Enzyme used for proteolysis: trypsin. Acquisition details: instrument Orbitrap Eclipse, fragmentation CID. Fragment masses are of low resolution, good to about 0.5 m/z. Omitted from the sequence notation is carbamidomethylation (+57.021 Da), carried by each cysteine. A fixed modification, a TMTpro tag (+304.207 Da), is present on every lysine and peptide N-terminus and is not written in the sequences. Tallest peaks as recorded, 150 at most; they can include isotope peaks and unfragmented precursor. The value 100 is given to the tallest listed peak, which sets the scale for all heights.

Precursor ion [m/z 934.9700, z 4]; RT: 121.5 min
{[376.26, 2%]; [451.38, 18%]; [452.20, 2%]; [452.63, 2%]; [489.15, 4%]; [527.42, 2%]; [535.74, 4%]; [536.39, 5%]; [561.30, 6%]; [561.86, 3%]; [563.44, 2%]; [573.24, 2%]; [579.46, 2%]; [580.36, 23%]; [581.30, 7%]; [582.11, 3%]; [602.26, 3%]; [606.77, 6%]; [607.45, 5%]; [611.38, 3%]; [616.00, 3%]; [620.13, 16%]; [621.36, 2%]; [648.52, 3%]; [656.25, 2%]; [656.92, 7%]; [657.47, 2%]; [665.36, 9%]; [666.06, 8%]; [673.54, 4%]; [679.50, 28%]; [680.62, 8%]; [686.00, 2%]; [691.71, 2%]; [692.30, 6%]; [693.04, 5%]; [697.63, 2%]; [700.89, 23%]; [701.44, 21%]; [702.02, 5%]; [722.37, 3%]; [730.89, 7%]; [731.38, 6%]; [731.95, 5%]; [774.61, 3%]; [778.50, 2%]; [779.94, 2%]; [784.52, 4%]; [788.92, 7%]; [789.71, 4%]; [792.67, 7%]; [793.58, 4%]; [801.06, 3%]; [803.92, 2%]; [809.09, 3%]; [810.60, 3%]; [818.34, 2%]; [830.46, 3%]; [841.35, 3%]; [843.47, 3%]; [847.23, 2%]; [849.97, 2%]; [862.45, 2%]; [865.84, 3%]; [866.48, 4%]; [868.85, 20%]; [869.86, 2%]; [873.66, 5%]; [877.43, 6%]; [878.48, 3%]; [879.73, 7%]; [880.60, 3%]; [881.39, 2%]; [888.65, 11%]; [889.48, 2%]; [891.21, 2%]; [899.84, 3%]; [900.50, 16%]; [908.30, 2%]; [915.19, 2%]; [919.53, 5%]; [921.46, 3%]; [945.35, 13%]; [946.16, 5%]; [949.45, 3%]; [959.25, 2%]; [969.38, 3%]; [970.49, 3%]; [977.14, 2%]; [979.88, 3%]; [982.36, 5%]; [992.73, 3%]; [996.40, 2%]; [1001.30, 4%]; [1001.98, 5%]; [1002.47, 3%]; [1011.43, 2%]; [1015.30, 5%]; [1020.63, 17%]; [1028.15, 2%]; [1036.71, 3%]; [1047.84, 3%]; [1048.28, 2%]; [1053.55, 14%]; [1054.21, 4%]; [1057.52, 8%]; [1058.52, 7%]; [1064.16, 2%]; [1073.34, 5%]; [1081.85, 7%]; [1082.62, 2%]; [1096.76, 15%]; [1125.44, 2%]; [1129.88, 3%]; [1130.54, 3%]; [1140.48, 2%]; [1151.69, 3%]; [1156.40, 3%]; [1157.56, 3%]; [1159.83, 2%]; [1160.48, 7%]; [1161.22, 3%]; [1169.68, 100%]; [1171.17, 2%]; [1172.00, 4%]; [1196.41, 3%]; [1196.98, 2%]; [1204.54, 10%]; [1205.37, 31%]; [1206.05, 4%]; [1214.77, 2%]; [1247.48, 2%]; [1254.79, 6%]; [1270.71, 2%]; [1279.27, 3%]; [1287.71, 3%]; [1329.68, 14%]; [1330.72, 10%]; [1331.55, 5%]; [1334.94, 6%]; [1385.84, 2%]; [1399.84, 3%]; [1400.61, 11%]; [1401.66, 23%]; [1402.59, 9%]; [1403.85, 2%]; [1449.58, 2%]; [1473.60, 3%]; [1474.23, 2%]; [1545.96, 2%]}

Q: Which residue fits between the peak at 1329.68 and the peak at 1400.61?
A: For a gap of 70.93, the match is alanine (A), with residue mass 71.04.

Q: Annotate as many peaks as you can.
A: 679.50 y3, 580.36 y2, 700.89 b10++, 451.38 y1, 1053.55 b7-NH3, 1329.68 b9, 945.35 b14++, 1400.61 b10, 888.65 b13++, 1330.72 b9 iso1, 1204.54 y18++, 665.36 b9++, 680.62 y3 iso1, 581.30 y2 iso1, 784.52 b4, 452.20 y1 iso1

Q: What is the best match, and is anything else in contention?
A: FMNSGQTCVAPDYILCDPSIQNEIVEK, 99%

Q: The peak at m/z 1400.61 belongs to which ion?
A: Ion: b10. m/z: 1400.61. Corresponds to the first 10 residues (FMNSGQTCVA), charge 1+.

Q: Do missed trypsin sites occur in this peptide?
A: Missed sites: 0.